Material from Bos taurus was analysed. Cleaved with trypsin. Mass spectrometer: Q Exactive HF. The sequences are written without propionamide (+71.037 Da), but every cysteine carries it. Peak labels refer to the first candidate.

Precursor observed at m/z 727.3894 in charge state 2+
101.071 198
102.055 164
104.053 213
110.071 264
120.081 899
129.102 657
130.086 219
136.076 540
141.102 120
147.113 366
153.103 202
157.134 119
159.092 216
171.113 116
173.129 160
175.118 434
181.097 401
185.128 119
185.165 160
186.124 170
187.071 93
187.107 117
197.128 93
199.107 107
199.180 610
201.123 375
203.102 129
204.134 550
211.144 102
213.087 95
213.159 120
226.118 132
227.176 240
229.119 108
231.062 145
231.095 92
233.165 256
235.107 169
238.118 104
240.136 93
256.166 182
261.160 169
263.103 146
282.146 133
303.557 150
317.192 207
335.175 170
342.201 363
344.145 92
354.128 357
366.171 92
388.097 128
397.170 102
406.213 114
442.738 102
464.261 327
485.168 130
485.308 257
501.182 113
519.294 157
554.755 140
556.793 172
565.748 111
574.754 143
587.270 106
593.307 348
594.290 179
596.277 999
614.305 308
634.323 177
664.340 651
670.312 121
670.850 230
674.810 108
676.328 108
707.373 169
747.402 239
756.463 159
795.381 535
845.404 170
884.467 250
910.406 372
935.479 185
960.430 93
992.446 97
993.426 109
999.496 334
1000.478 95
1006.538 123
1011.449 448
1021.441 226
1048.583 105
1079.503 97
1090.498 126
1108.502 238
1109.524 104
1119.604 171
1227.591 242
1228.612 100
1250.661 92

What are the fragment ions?
147.113 y1 +K; 204.134 y2 +G; 335.175 y3 +M; 406.213 y4 +A; 519.294 y5 +L; 634.323 y6 +D; 747.402 y7 +I; 884.467 y8 +H; 442.738 y8 2+; 999.496 y9 +D; 556.793 y10 2+ +I; 1227.591 y11 +D; 614.305 y11 2+; 670.850 y12 2+ +L; 227.176 b2 +IL; 342.201 b3 +D; 707.373 b6 +IDH; 935.479 b8 +ID; 1119.604 b10 +LA; 1250.661 b11 +M; 129.102 y1-H2O; 130.086 y1-NH3; 186.124 y2-H2O; 187.107 y2-NH3; 199.180 a2; 344.145 int. DID; 104.053 imm M; 110.071 imm H

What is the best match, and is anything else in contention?
ILDIDHIDLAMGK, probability 0.99

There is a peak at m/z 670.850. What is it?
m/z 670.850 represents y12 2+, namely the last 12 residues (LDIDHIDLAMGK), charge 2+.

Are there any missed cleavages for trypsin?
The peptide contains none.

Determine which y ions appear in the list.
y1, y2, y3, y4, y5, y6, y7, y8, y9, y10, y11 and y12.